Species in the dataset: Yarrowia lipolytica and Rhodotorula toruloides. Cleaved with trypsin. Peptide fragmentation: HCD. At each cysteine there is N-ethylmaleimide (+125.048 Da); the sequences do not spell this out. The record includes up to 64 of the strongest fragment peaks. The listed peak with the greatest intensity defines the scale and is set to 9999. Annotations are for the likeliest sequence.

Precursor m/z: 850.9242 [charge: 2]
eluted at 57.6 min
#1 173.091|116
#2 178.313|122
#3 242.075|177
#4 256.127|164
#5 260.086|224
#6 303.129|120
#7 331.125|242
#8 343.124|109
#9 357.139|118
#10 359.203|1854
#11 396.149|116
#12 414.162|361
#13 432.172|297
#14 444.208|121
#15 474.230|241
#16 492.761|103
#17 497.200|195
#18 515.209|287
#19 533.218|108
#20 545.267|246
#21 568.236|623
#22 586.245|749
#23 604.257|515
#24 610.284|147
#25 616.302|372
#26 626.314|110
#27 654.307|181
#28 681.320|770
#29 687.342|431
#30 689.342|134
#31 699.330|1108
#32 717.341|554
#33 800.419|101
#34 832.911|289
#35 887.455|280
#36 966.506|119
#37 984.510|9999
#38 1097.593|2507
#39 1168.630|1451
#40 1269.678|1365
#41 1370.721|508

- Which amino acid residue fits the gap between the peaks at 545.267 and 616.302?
  Gap: 71.035 | Match: alanine (A) | Residue mass: 71.037

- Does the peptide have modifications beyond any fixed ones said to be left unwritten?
  No.

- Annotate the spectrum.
  m/z 359.203: y3
m/z 474.230: y4
m/z 545.267: y5
m/z 616.302: y6
m/z 687.342: y7
m/z 800.419: y8
m/z 887.455: y9
m/z 984.510: y10
m/z 492.761: y10²⁺
m/z 1097.593: y11
m/z 1168.630: y12
m/z 1269.678: y13
m/z 1370.721: y14
m/z 260.086: b3
m/z 331.125: b4
m/z 432.172: b5
m/z 533.218: b6
m/z 604.257: b7
m/z 717.341: b8
m/z 966.506: y10-H2O
m/z 242.075: b3-H2O
m/z 414.162: b5-H2O
m/z 515.209: b6-H2O
m/z 586.245: b7-H2O
m/z 699.330: b8-H2O
m/z 303.129: a4
m/z 689.342: a8
m/z 173.091: internal-AT

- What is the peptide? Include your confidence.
  GSDATTALPSLAAADPSR [firm]